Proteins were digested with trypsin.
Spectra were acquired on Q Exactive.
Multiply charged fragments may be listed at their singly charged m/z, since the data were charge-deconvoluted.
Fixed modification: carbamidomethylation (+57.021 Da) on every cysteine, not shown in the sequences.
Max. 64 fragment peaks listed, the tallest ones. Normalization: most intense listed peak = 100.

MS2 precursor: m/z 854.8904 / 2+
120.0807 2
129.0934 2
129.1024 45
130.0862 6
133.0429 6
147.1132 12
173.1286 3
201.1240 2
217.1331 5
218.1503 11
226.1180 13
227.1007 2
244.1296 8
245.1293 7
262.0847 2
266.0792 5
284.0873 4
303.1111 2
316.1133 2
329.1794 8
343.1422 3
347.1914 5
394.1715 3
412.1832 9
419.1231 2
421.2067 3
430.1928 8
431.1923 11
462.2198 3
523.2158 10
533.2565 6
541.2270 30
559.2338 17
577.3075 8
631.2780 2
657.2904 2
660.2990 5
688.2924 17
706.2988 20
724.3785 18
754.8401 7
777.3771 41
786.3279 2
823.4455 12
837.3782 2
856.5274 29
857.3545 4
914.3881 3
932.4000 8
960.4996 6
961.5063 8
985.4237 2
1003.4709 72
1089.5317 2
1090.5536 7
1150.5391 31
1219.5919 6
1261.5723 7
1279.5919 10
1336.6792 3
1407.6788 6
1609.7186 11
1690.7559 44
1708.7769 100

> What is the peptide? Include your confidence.
  EGDKEFPEPFADEAK	very strong, 99%

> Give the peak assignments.
1708.7769 = precursor, 1003.4709 = y9, 129.1024 = y1-H2O, 777.3771 = y7, 1150.5391 = y10, 541.2270 = b5-H2O, 706.2988 = b6, 559.2338 = b5, 688.2924 = b6-H2O, 147.1132 = y1, 218.1503 = y2, 431.1923 = internal PFAD, 1279.5919 = y11, 412.1832 = b4-H2O, 244.1296 = internal DK, 329.1794 = y3-H2O, 430.1928 = b4, 932.4000 = b8, 245.1293 = internal FP, 1261.5723 = y11-H2O, 1407.6788 = y12, 533.2565 = y5, 130.0862 = y1-NH3, 217.1331 = internal FP-CO, 347.1914 = y3, 284.0873 = b3-H2O, 914.3881 = b8-H2O, 462.2198 = y4, 316.1133 = internal ADE, 201.1240 = y2-NH3, 786.3279 = b7-NH3, 657.2904 = internal PEPFAD, 120.0807 = imm F, 227.1007 = internal PE